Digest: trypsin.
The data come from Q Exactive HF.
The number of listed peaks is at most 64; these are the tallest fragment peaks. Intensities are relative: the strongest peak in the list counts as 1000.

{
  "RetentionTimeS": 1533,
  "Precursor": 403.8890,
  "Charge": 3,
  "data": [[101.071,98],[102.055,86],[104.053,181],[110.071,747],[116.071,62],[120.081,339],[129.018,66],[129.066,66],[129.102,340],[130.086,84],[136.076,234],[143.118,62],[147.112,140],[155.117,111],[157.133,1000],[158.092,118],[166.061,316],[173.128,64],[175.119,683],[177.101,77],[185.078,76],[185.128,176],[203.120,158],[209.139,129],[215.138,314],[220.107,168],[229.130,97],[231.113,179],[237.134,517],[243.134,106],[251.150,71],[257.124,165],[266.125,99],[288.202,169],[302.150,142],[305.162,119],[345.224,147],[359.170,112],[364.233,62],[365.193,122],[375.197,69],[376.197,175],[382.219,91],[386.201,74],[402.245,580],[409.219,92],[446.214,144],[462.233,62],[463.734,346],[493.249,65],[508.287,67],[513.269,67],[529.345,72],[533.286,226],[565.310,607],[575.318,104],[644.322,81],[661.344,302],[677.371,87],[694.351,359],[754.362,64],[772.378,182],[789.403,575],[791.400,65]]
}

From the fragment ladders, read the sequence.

The precursor ion (m/z 403.8890, charge 3+) has a neutral mass of 1208.645 Da.

y series read C-terminus first; origin at water plus a proton (19.018):
y1 175.119: +156.101 = R
y2 288.202: +113.083 = L/I
y3 345.224: +57.022 = G
y4 402.245: +57.021 = G
y5 533.286: +131.041 = M
y6 661.344: +128.058 = Q
y7 789.403: +128.059 = Q
How far from the last y ion to MH+? 420.25 = a stretch that the mass alone does not identify

Stepping through the b ions from the N-terminus, beginning from a proton (1.007):
b2 185.128: +184.121 = a gap that could be A + L/I
b 677.371: +492.243 = a stretch that the mass alone does not identify

Joining the ladders at b 185.128 and y 789.403: 236.13 = a gap that could be H + V

Sequence with mass gaps: [184.121 Da][236.13 Da]QQMGGLR. L = Leu or Ile.

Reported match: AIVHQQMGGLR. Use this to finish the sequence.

184.121 = AI (calculated 184.121)
236.13 = VH (calculated 236.127)
Whole peptide: calculated 1208.645 Da, measured 1208.645.

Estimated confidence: near certain
Ions assigned: 175.119 = y1 | 288.202 = y2 | 345.224 = y3 | 402.245 = y4 | 533.286 = y5 | 661.344 = y6 | 789.403 = y7 | 463.734 = y8(2+) | 513.269 = y9(2+) | 185.128 = b2 | 677.371 = b6 | 158.092 = y1-NH3 | 644.322 = y6-NH3 | 772.378 = y7-NH3 | 157.133 = a2 | 209.139 = int. VH-CO | 229.130 = int. QQ-CO | 237.134 = int. VH | 257.124 = int. QQ | 266.125 = int. HQ | 365.193 = int. VHQ | 493.249 = int. VHQQ | 101.071 = immonium Q | 104.053 = immonium M | 110.071 = immonium H